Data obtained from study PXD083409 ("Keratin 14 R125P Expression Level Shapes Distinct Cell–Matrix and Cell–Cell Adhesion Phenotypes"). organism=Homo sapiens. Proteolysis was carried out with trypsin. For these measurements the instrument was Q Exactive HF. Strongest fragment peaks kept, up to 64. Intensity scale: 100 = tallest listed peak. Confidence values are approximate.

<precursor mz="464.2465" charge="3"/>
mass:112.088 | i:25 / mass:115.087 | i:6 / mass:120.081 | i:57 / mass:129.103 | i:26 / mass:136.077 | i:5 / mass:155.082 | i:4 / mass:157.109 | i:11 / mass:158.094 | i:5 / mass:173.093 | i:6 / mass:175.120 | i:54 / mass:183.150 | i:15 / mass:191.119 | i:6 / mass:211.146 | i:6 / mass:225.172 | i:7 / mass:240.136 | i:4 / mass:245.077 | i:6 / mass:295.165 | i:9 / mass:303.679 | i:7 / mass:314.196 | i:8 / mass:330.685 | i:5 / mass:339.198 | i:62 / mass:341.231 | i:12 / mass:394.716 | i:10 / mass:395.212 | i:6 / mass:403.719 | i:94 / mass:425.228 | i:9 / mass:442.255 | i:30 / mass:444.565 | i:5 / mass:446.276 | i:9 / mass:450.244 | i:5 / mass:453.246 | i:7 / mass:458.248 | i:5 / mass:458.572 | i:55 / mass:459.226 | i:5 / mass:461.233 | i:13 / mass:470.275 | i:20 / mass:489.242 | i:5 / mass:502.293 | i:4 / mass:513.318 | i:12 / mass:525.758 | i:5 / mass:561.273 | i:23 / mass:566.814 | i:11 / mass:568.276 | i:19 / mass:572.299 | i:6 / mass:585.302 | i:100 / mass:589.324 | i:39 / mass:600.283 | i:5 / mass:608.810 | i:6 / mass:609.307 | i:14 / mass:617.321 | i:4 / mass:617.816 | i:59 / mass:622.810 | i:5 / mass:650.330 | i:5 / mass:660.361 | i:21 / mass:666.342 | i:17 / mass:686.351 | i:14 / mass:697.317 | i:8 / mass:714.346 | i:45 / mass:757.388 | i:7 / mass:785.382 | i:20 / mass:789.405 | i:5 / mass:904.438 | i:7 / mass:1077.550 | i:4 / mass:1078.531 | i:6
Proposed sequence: RLAEDEAFQRR (secure)
Mods: none
Elemental formula: C58H95N21O19
Calculated mass: 1389.7113 Da
Backbone bonds with an ion: 8 of 10
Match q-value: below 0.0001
Source protein: Plectin (PLEC, Q15149)
Residues: 2005-2015
Taxon: Homo sapiens
Precursor neutral mass: 1389.718 Da
Order taken from the database: F8-R10
What each peak is: 112.088 is Imm-R-NH3, 120.081 is Imm-F, 157.109 is y1-H2O, 158.094 is y1-NH3, 175.120 is y1, 245.077 is internal-ED, 295.165 is y4-NH3++, 303.679 is y4++, 314.196 is y2-NH3, 330.685 is y5-NH3++, 339.198 is y5++, 341.231 is b3, 394.716 is y6-H2O++, 403.719 is y6++, 442.255 is y3-NH3, 453.246 is b4-NH3, 458.248 is precursor-H2O+++, 458.572 is precursor-NH3+++, 461.233 is y7++, 470.275 is b4, 525.758 is y8++, 561.273 is y9++, 568.276 is b5-NH3, 585.302 is b5, 589.324 is y4-NH3, 608.810 is b10++, 609.307 is y10-NH3++, 617.816 is y10++, 660.361 is y5-NH3, 686.351 is a6, 697.317 is b6-NH3, 714.346 is b6, 757.388 is a7, 785.382 is b7, 789.405 is y6-NH3, 904.438 is y7-NH3